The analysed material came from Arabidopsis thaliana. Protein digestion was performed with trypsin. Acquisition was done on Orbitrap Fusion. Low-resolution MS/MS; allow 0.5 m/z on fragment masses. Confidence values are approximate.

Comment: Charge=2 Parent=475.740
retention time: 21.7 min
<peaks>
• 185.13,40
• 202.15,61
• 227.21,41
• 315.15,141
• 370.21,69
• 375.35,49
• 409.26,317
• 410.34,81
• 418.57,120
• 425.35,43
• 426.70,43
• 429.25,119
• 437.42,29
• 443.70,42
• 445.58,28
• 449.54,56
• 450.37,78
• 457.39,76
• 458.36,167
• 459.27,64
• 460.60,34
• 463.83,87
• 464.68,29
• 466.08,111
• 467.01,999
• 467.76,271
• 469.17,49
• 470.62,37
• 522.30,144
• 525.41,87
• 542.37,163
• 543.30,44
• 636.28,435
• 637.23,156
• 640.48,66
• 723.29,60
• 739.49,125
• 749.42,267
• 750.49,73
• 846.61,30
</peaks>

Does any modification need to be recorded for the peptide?
Yes. Modification(s): oxidation on M7.

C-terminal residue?
Residue: arginine (R).

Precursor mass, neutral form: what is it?
Result 949.465 Da; calc: (m/z − 1.00728) × 2.

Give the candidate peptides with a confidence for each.
NSLNISM[Oxidation]R
Confidence: 99%

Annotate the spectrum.
* 185.13 = b2-NH3
* 202.15 = b2
* 315.15 = b3
* 375.35 = y6++
* 409.26 = y3
* 410.34 = y3 13C
* 429.25 = b4
* 467.01 = precursor-H2O++
* 522.30 = y4
* 542.37 = b5
* 543.30 = b5 13C
* 636.28 = y5
* 637.23 = y5 13C
* 749.42 = y6
* 750.49 = y6 13C

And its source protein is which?
Calcium-dependent protein kinase 5 (CPK5, Q38871), residues 547 to 554; number of other genes with the same peptide: 5.

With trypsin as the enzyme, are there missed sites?
No, none.

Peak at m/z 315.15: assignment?
Ion b3 is the peak at m/z 315.15: the first 3 residues (NSL), charge 1+.